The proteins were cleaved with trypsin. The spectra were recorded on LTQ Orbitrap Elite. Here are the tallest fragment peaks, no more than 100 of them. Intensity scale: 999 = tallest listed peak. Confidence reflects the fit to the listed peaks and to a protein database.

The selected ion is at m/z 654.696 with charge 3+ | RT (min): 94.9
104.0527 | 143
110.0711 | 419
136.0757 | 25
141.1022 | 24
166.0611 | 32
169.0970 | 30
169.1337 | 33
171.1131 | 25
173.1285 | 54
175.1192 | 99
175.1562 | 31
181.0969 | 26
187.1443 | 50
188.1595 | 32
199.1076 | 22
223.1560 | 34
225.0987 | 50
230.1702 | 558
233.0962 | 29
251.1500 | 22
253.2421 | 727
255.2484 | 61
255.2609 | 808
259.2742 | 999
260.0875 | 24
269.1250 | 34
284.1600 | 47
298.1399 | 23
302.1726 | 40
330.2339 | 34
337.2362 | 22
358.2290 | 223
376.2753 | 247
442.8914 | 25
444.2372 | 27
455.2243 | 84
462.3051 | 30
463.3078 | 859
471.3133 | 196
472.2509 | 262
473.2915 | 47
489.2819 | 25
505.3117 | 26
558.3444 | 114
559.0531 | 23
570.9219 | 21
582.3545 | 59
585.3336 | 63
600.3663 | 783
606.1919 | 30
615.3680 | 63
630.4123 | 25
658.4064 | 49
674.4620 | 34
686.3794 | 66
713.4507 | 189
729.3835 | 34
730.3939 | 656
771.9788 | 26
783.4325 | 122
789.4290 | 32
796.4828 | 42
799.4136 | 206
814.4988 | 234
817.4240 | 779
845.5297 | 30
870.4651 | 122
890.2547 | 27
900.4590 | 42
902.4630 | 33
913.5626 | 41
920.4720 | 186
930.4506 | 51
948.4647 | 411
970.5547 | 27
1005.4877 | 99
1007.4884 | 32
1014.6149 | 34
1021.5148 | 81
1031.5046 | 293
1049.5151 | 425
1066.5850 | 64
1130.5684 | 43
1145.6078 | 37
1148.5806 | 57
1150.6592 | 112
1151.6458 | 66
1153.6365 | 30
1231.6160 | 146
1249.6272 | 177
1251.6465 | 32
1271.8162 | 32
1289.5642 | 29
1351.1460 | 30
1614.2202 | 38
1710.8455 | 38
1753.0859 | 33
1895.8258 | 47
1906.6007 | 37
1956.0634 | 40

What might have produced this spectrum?
(tmt)-QISGDSMTVTIHSK(tmt) - almost certain

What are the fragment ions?
104.05 is Imm-M, 110.07 is Imm-H, 223.16 is int(IH-CO), 225.10 is int(HS), 230.17 is cleaved tag, 233.10 is int(MT), 251.15 is int(IH), 260.09 is int(SGD), 284.16 is int(TVT-H2O), 302.17 is int(TVT), 330.23 is a1, 358.23 is b1, 376.28 is y1, 463.31 is y2, 471.31 is b2, 558.34 is b3, 582.35 is y3-H2O, 600.37 is y3, 615.37 is b4, 713.45 is y4, 730.39 is b5, 789.43 is a6, 796.48 is y5-H2O, 799.41 is b6-H2O, 814.50 is y5, 817.42 is b6, 913.56 is y6, 920.47 is a7, 930.45 is b7-H2O, 948.46 is b7, 1014.61 is y7, 1021.51 is a8, 1031.50 is b8-H2O, 1049.52 is b8, 1130.57 is b9-H2O, 1148.58 is b9, 1231.62 is b10-H2O, 1249.63 is b10